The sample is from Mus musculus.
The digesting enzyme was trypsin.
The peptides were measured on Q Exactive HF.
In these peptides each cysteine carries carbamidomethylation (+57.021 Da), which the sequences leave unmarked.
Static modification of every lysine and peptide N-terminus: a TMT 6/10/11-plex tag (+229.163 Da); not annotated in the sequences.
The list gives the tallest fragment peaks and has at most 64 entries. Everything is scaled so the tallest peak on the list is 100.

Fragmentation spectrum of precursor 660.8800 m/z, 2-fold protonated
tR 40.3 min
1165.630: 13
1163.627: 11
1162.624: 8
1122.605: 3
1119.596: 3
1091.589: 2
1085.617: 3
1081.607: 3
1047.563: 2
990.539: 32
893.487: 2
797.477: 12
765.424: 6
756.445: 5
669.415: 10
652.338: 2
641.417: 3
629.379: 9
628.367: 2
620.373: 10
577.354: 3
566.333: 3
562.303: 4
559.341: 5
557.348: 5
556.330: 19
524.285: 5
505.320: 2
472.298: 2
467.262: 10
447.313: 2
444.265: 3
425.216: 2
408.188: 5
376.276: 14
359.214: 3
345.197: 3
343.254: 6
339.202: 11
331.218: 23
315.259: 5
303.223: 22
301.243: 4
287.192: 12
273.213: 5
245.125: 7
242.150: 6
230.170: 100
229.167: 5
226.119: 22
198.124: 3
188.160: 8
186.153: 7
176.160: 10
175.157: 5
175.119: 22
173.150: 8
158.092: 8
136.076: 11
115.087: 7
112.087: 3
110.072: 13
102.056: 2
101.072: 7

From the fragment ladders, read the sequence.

The uncharged mass of the precursor at m/z 660.8800 (2+) is 1319.745 Da.

Beginning at water plus a proton (19.018), read the y ions from the C-terminus:
y1 175.119: +156.101 = R
y3 425.216: +250.097 = a gap (could be S + Y, in either order)
y4 524.285: +99.069 = V
y5 652.338: +128.053 = Q
y6 765.424: +113.086 = L/I
y7 893.487: +128.063 = Q
y8 990.539: +97.052 = P
MH+ minus the last y ion: 330.21 = T with the terminal +229.16

b series | from N-terminus | start H+ (1.007):
b1 331.218: +330.211 = T with the terminal +229.16
b3 556.330: +225.112 = a gap (could be P + Q, in either order)
b4 669.415: +113.085 = L/I
b5 797.477: +128.062 = Q

Sequence with mass gaps: TPQLQV<gap 250.097>R. Read L as L or I.

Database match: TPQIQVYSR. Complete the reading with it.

The gap of 250.097 is YS, calculated 250.095.
Total: 1319.740 Da calculated, 1319.745 Da from the precursor.

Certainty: high
Peaks accounted for: whole tag 230.170, y8 990.539, b1 331.218, a1 303.223, y1 175.119, b3 556.330, b5 797.477, int(PQI) 339.202, immonium Y 136.076, b4 669.415, int(PQIQ) 467.262, y1-NH3 158.092, immonium Q 101.072, y2-NH3 245.125, y6 765.424, y4 524.285, y3-NH3 408.188, immonium R-NH3 112.087, int(PQIQV) 566.333, a4 641.417, y5 652.338, y7 893.487, y3 425.216